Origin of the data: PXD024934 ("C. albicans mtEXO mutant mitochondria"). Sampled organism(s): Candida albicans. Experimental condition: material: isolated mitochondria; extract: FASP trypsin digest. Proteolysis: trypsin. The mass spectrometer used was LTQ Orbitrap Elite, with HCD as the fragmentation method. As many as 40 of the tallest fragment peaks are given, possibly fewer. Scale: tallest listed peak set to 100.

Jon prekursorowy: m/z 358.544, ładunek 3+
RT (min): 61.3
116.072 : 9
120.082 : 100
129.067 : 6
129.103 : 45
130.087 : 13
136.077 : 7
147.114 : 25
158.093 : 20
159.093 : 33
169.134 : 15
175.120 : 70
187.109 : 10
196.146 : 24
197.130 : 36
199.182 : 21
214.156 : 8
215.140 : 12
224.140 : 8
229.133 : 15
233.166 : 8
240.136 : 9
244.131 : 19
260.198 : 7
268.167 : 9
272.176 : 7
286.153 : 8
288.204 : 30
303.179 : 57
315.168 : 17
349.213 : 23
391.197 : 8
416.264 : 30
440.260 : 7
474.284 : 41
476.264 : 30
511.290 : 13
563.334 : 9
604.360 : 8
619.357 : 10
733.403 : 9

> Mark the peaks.
imm(F) at 120.082, y(1)+ at 175.120, y(3)+ at 303.179, int(PV) at 197.130, y(4)+ at 416.264, y(1)-NH3+ at 158.093, b(2)+ at 244.131, y(2)-NH3+ at 229.133, int(PV-CO) at 169.134, b(5)+ at 511.290, int(PVA) at 268.167, y(5)+ at 563.334, y(3)-NH3+ at 286.153, int(GA) at 129.067

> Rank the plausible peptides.
1. KDPVAFLGAR, secure, 99%

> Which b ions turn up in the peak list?
b2 and b5.

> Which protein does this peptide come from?
1,3-beta-glucan synthase (GSC1, A0A1D8PCT0), residues 1149 to 1158.